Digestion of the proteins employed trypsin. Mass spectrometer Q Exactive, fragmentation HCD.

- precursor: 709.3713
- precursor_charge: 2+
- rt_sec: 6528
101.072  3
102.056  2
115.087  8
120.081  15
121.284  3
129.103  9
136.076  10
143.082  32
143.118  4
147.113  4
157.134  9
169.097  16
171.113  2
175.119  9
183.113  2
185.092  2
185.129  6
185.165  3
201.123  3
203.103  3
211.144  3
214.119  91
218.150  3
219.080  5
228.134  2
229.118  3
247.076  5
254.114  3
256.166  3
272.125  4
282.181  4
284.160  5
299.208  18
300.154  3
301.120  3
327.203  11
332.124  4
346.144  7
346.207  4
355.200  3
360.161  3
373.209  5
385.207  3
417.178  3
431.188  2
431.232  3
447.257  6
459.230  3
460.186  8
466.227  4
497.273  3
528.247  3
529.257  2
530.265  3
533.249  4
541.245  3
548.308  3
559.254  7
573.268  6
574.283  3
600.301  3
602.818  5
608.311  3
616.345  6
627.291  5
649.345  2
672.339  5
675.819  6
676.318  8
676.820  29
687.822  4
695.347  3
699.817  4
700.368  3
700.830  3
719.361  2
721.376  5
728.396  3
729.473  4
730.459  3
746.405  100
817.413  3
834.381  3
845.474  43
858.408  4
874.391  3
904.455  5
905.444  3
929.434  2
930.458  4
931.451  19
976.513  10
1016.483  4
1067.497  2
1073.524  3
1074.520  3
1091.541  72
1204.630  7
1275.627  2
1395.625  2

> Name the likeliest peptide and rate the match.
AAALN[Deamidated]MVPTTTGAAK
Confidence: almost certain

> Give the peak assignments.
y_8 at 746.41 | b_3 at 214.12 | y_11 at 1091.54 | y_9 at 845.47 | b_2 at 143.08 | a_4 at 299.21 | b_4 at 327.20 | y_10 at 976.51 | internal AL-CO at 157.13 | y_1-H2O at 129.10 | a_2 at 115.09 | y_12 at 1204.63 | internal N[Deamidated]MV at 346.14 | internal AL at 185.13 | b_6 at 573.27 | y_5 at 447.26 | internal N[Deamidated]M-CO at 219.08 | y_12²⁺ at 602.82 | internal N[Deamidated]M at 247.08 | b_7 at 672.34 | y_4 at 346.21 | y_1 at 147.11 | y_8-H2O at 728.40 | internal LN[Deamidated]MV at 459.23 | y_11-NH3 at 1074.52 | internal AAL at 256.17 | internal LN[Deamidated]M at 360.16 | y_6 at 548.31 | y_2-NH3 at 201.12 | y_11-H2O at 1073.52 | y_2 at 218.15 | internal TT at 203.10 | internal LN[Deamidated] at 229.12 | parent-H2O²⁺ at 700.37 | internal ALN[Deamidated] at 300.15 | internal TT-H2O at 185.09

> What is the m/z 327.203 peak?
m/z 327.203: b_4, the first 4 residues (AAAL), charge 1+.

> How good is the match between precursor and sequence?
The calculated m/z comes out at 709.3714, for an error of -0.2 ppm.

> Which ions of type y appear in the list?
y1, y2, y4, y5, y6, y8, y9, y10, y11 and y12.